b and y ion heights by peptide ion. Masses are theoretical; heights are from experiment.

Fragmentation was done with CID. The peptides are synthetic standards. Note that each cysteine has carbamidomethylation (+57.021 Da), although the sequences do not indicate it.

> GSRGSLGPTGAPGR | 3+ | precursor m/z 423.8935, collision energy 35
145.061; 1 "b2"
151.085; 1 "b3^2+"
165.100; 5 "y3^2+"
175.119; 4 "y1"
200.619; 1 "y4^2+"
223.111; 3 "b5^2+"
229.130; 2 "y5^2+"
232.140; 3 "y2"
279.653; 3 "y6^2+"
301.162; 2 "b3"
308.164; 4 "b7^2+"
328.180; 93 "y7^2+"
329.193; 97 "y3"
356.690; 43 "y8^2+"
358.183; 6 "b4"
400.230; 31 "y4"
407.214; 100 "b9^2+"
413.233; 15 "y9^2+"
435.725; 16 "b10^2+"
445.215; 6 "b5"
457.252; 80 "y5"
471.244; 53 "b11^2+"
485.259; 4 "y11^2+"
519.770; 3 "b12^2+"
548.281; 4 "b13^2+"
558.299; 59 "y6"
563.310; 7 "y12^2+"
606.826; 4 "y13^2+"
615.321; 98 "b7"
655.352; 5 "y7"
712.374; 2 "y8"
813.421; 1 "b9"
870.443; 1 "b10"
912.490; 1 "y10"
941.480; 1 "b11"

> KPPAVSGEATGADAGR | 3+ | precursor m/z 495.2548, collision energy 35
152.092; 1 "y3^2+"
162.108; 1 "b3^2+"
175.119; 1 "y1"
226.155; 1 "b2"
232.140; 1 "y2"
245.124; 1 "y5^2+"
247.160; 1 "b5^2+"
273.635; 1 "y6^2+"
290.676; 1 "b6^2+"
303.178; 3 "y3"
319.187; 1 "b7^2+"
323.208; 1 "b3"
324.159; 1 "y7^2+"
359.678; 1 "y8^2+"
383.708; 1 "b8^2+"
394.245; 1 "b4"
418.204; 4 "y4"
419.227; 1 "b9^2+"
424.199; 1 "y9^2+"
469.751; 1 "b10^2+"
489.242; 100 "y5"
493.313; 1 "b5"
496.226; 1 "y11^2+"
498.261; 1 "b11^2+"
533.780; 1 "b12^2+"
545.760; 1 "y12^2+"
546.263; 1 "y6"
580.345; 1 "b6"
581.278; 1 "y13^2+"
591.293; 1 "b13^2+"
626.812; 1 "b14^2+"
637.367; 1 "b7"
647.311; 1 "y7"
655.323; 1 "b15^2+"
678.331; 1 "y15^2+"
718.348; 1 "y8"
766.409; 2 "b8"
837.446; 1 "b9"
847.390; 1 "y9"
938.494; 1 "b10"
995.516; 1 "b11"
1066.553; 1 "b12"

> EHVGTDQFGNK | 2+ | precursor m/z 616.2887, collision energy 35
261.156; 2 "y2"
262.627; 1 "b5^2+"
267.109; 29 "b2"
297.156; 1 "y5^2+"
318.177; 7 "y3"
320.140; 4 "b6^2+"
366.177; 31 "b3"
384.170; 1 "b7^2+"
405.193; 6 "y7^2+"
423.199; 2 "b4"
465.246; 9 "y4"
483.238; 2 "y9^2+"
486.215; 1 "b9^2+"
524.246; 2 "b5"
543.236; 2 "b10^2+"
551.767; 16 "y10^2+"
593.304; 18 "y5"
639.273; 8 "b6"
708.331; 16 "y6"
767.332; 3 "b7"
809.379; 12 "y7"
866.400; 100 "y8"
914.400; 4 "b8"
965.469; 75 "y9"
971.422; 2 "b9"
1085.465; 5 "b10"
1102.528; 1 "y10"

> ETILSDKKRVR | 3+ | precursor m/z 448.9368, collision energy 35
175.119; 3 "y1"
215.648; 1 "y3^2+"
231.098; 2 "b2"
274.187; 1 "y2"
343.743; 100 "y5^2+"
344.182; 100 "b3"
394.213; 1 "b7^2+"
401.256; 17 "y6^2+"
430.288; 2 "y3"
444.772; 38 "y7^2+"
457.266; 1 "b4"
458.261; 1 "b8^2+"
501.314; 100 "y8^2+"
536.311; 1 "b9^2+"
544.298; 1 "b5"
557.856; 49 "y9^2+"
558.383; 49 "y4"
585.846; 2 "b10^2+"
608.380; 2 "y10^2+"
659.325; 1 "b6"
686.478; 1 "y5"
787.420; 1 "b7"
801.505; 1 "y6"

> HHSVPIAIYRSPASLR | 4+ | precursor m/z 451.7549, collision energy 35
138.066; 1 "b2^2+"
175.119; 1 "y1"
224.459; 1 "b6^3+"
231.116; 3 "b4^2+"
248.138; 1 "b7^3+"
262.824; 1 "y7^3+"
272.166; 1 "y5^2+"
275.125; 5 "b2"
279.643; 11 "b5^2+"
288.203; 1 "y2"
315.682; 1 "y6^2+"
317.179; 1 "y8^3+"
336.185; 11 "b6^2+"
340.187; 1 "b9^3+"
354.873; 7 "y9^3+"
362.157; 2 "b3"
371.703; 17 "b7^2+"
375.235; 1 "y3"
378.552; 12 "y10^3+"
392.221; 1 "b10^3+"
393.733; 1 "y7^2+"
416.247; 1 "y11^3+"
421.232; 1 "b11^3+"
428.245; 6 "b8^2+"
446.272; 2 "y4"
453.582; 1 "b12^3+"
461.226; 18 "b4"
475.264; 20 "y8^2+"
477.261; 1 "b13^3+"
506.272; 1 "b14^3+"
509.777; 1 "b9^2+"
531.806; 18 "y9^2+"
543.325; 1 "y5"
558.278; 1 "b5"
567.325; 100 "y10^2+"
587.828; 1 "b10^2+"
623.867; 11 "y11^2+"
630.357; 1 "y6"
631.344; 1 "b11^2+"
671.362; 3 "b6"
672.393; 17 "y12^2+"
679.870; 1 "b12^2+"
721.928; 1 "y13^2+"
742.399; 2 "b7"
765.444; 1 "y14^2+"
855.484; 1 "b8"

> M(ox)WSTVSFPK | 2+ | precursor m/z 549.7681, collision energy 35
244.166; 13 "y2"
289.171; 1 "y5^2+"
334.122; 37 "b2"
391.234; 11 "y3"
421.154; 9 "b3"
476.250; 1 "y8^2+"
478.266; 19 "y4"
522.202; 3 "b4"
577.334; 10 "y5"
621.270; 4 "b5"
678.382; 29 "y6"
708.302; 3 "b6"
765.414; 100 "y7"
855.371; 3 "b7"
951.493; 6 "y8"
952.423; 2 "b8"

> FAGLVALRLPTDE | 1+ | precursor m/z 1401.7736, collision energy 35
461.188; 1 "y4"
488.287; 1 "b5"
559.324; 1 "b6"
574.272; 1 "y5"
672.408; 1 "b7"
730.373; 1 "y6"
828.509; 8 "b8"
843.457; 1 "y7"
914.494; 1 "y8"
941.593; 4 "b9"
1013.563; 1 "y9"
1038.646; 1 "b10"
1126.647; 1 "y10"
1139.693; 2 "b11"
1183.668; 3 "y11"
1254.705; 100 "y12"
1254.720; 100 "b12"

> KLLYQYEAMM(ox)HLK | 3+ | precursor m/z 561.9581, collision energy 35
178.139; 1 "b3^2+"
199.132; 2 "y3^2+"
242.186; 5 "b2"
260.197; 8 "y2"
272.649; 2 "y4^2+"
323.700; 3 "b5^2+"
338.169; 9 "y5^2+"
355.270; 7 "b3"
373.688; 14 "y6^2+"
397.256; 11 "y3"
405.231; 5 "b6^2+"
438.209; 6 "y7^2+"
469.753; 8 "b7^2+"
505.271; 11 "b8^2+"
518.334; 23 "b4"
519.741; 17 "y8^2+"
544.291; 53 "y4"
570.792; 1 "b9^2+"
583.770; 7 "y9^2+"
644.309; 12 "b10^2+"
646.392; 27 "b5"
665.302; 17 "y10^2+"
675.332; 27 "y5"
712.839; 11 "b11^2+"
721.844; 63 "y11^2+"
746.369; 59 "y6"
769.381; 30 "b12^2+"
778.386; 100 "y12^2+"
809.456; 15 "b6"
875.411; 19 "y7"
938.498; 11 "b7"
1009.535; 5 "b8"
1038.475; 11 "y8"
1140.576; 1 "b9"
1166.533; 1 "y9"
1287.611; 1 "b10"
1329.597; 1 "y10"